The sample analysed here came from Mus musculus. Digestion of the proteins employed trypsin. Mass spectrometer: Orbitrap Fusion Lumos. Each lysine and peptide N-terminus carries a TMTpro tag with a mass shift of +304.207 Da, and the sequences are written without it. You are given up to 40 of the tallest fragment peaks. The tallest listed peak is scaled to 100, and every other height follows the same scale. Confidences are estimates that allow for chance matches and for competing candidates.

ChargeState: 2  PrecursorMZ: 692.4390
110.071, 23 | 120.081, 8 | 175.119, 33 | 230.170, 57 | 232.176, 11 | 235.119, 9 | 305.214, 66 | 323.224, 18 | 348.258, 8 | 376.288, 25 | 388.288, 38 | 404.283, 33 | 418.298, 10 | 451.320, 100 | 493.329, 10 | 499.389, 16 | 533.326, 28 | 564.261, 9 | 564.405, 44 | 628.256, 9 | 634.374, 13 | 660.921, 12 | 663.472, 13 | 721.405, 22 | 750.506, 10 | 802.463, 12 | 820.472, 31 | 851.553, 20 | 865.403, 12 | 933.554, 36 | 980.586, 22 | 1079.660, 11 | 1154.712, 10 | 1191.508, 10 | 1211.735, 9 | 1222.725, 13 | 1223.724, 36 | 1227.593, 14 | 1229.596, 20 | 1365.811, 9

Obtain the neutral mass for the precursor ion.
1382.863 Da, where the mass equals 2 times (m/z − 1.00728).

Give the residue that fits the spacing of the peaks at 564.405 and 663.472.
The peaks are 99.067 apart, matching valine (V) with residue mass 99.068.

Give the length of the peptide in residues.
7 residues long.

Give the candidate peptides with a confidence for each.
1) VETSVIK: 0.98

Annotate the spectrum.
305.214: intact tag | 376.288: a(1) | 404.283: b(1) | 451.320: y(1) | 533.326: b(2) | 564.405: y(2) | 634.374: b(3) | 663.472: y(3) | 721.405: b(4) | 750.506: y(4) | 802.463: b(5)-H2O | 820.472: b(5) | 851.553: y(5) | 933.554: b(6)